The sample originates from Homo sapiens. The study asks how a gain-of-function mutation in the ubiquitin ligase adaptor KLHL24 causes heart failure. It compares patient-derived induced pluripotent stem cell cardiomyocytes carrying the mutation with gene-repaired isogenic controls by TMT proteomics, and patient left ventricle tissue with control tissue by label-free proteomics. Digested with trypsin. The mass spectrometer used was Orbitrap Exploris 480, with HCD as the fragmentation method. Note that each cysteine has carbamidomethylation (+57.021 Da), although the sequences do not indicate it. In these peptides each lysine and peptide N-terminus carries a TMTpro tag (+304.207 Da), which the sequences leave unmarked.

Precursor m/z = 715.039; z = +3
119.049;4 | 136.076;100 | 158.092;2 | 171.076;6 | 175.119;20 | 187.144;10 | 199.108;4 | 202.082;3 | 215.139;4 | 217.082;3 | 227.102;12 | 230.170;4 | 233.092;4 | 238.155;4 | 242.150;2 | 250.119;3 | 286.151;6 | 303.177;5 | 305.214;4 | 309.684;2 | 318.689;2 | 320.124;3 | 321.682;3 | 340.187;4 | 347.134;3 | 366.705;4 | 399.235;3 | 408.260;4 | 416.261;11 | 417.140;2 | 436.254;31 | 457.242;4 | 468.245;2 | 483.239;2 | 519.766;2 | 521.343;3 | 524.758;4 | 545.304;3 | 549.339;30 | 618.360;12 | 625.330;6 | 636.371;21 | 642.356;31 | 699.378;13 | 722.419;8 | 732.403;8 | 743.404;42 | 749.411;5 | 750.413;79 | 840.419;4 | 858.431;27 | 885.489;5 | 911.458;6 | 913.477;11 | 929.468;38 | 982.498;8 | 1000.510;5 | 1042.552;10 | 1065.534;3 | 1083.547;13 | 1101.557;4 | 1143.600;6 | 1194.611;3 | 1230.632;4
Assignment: MLSNYSTIADTPEIQR
Confidence: 0.99
Molecular formula: C86[13C]7H152N22[15N]2O31S
Theoretical neutral mass: 2142.0952 Da
Matched intensity: 88%
Bonds covered: 15 of 15
Protein's organism: Homo sapiens
Neutral mass: 2142.095 Da
Fragment annotation: imm. Y = 136.08, y1-NH3 = 158.09, y1 = 175.12, internal-TI-CO = 187.14, internal-TP = 199.11, internal-SN = 202.08, internal-TI = 215.14, internal-DT = 217.08, internal-PE = 227.10, internal-IQ = 242.15, y2-NH3 = 286.15, y2 = 303.18, tag ion = 305.21, y5 2+ = 321.68, internal-PEI = 340.19, y3-NH3 = 399.24, a1 = 408.26, y3 = 416.26, b1 = 436.25, internal-PEIQ = 468.25, a2 = 521.34, y4 = 545.30, b2 = 549.34, b3-H2O = 618.36, y5-NH3 = 625.33, b3 = 636.37, y5 = 642.36, a4 = 722.42, b4-H2O = 732.40, y6 = 743.40, b4 = 750.41, y7-H2O = 840.42, y7 = 858.43, y8-H2O = 911.46, b5 = 913.48, y8 = 929.47, b6-H2O = 982.50, b6 = 1000.51, y9 = 1042.55, b7-H2O = 1083.55, b7 = 1101.56, y10 = 1143.60, y11 = 1230.63